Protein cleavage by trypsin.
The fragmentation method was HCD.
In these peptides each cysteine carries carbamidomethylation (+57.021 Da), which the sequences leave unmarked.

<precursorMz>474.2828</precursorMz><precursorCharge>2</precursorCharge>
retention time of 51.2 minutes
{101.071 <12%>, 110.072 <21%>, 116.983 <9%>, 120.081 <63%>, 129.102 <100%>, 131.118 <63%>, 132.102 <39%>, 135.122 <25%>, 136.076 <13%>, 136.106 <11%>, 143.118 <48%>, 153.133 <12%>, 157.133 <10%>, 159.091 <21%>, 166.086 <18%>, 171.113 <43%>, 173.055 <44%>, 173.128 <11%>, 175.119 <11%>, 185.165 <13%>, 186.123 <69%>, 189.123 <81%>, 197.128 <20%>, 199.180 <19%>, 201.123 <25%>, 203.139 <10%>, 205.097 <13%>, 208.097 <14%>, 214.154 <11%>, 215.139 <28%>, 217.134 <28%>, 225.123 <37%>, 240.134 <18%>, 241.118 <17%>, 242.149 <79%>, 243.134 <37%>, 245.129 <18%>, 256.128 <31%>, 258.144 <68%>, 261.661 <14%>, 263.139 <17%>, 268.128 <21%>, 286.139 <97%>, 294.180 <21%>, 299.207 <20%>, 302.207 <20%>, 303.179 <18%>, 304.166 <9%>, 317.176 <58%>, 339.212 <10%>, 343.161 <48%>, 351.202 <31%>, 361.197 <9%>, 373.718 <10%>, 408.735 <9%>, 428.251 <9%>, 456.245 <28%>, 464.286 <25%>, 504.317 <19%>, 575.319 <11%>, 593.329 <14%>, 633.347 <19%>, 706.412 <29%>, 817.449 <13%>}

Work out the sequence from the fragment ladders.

At charge 2+, a precursor m/z of 474.2828 gives a neutral mass of 946.551 Da.

y ions, from the C-terminus, starting at water plus a proton (19.018):
y1 166.086: +147.068 = F
y2 294.180: +128.094 = K
y3 351.202: +57.022 = G
y4 464.286: +113.084 = L/I
y5 593.329: +129.043 = E
y6 706.412: +113.083 = L/I
From the final y ion to the whole peptide (MH+): 241.15 = tentatively L/I + Q, order unknown

Sequence with mass gaps: <gap 241.15>LELGKF. Leu and Ile weigh the same, so both are written L.

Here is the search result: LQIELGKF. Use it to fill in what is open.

241.15 = LQ (calculated 241.143)
Whole peptide: calculated 946.549 Da, measured 946.551.

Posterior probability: 99%
Labelled peaks:
  166.09 y1
  294.18 y2
  351.20 y3
  464.29 y4
  593.33 y5
  706.41 y6
  242.15 b2
  575.32 y5-H2O
  817.45 y7-NH3
  408.74 y7-H2O^2+
  225.12 b2-NH3
  214.15 a2
  299.21 int LGK
  428.25 int ELGK
  101.07 imm. Q
  120.08 imm. F